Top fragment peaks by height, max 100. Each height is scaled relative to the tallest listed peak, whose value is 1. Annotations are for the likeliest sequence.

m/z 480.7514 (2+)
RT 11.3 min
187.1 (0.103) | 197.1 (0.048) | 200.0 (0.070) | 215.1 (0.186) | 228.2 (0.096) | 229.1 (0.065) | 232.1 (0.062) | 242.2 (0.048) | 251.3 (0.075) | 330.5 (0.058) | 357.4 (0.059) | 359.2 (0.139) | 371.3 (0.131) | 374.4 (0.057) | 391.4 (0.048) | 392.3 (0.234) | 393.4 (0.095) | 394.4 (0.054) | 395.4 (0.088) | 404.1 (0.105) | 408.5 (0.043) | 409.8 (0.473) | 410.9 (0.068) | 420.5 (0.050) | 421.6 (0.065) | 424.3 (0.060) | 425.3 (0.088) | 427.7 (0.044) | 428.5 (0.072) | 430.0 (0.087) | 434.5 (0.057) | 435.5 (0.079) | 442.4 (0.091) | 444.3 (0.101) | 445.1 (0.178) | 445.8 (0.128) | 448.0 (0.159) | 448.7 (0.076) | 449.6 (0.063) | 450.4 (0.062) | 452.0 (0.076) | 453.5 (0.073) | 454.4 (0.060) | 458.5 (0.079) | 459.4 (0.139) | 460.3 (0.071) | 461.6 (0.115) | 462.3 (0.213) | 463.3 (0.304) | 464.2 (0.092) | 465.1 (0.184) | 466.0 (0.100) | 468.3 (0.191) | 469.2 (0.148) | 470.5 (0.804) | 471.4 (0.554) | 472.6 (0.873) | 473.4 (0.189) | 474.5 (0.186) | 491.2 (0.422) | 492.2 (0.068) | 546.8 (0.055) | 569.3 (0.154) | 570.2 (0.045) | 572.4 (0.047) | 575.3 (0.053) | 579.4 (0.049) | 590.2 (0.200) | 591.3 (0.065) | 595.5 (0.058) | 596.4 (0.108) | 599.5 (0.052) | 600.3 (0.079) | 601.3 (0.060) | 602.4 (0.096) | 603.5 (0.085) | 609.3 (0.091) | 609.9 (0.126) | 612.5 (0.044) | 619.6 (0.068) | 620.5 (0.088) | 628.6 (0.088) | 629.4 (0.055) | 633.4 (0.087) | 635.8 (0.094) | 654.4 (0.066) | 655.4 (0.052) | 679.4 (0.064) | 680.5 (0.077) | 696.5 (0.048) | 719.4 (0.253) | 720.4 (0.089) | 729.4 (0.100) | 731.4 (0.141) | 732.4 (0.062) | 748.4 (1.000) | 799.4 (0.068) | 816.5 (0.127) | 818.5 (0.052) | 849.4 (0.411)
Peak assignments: 215.1 (y2-NH3) | 232.1 (y2) | 242.2 (b3) | 371.3 (b4) | 392.3 (y3) | 409.8 (y7²⁺) | 470.5 (b5) | 472.6 (precursor-NH3²⁺) | 491.2 (y4) | 492.2 (y4 13C) | 569.3 (b6) | 570.2 (b6 13C) | 590.2 (y5) | 591.3 (y5 13C) | 719.4 (y6) | 720.4 (y6 13C) | 729.4 (b7) | 818.5 (y7)
Proposed peptide: AAVEVVC[Carbamidomethyl]GR
Probability: 99%
Runners-up: none in contention
Elemental formula: C39H69N13O13S
Share of listed intensity explained: 32%
Protein: Voltage-dependent_anion-selective_channel_-_putative (LINF_020009800, A0A6L0WP70)
Protein positions: 217-225
Species: Leishmania infantum
Precursor neutral mass: 959.488 Da

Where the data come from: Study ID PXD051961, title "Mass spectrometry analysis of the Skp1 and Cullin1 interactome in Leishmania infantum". Sample organism: Leishmania infantum. Conditions of this sample: material: promastigote cells; genotype: 3xmyc-mCherry::SKP1 tagged; treatment: anti-myc pull-down, bait SKP1; extract: anti-myc immunoprecipitate, on-bead tryptic digest. Protease used: trypsin. Peptides were fragmented with CID and the spectra were recorded on LTQ Orbitrap Velos. Fragment masses are of low resolution, good to about 0.5 m/z.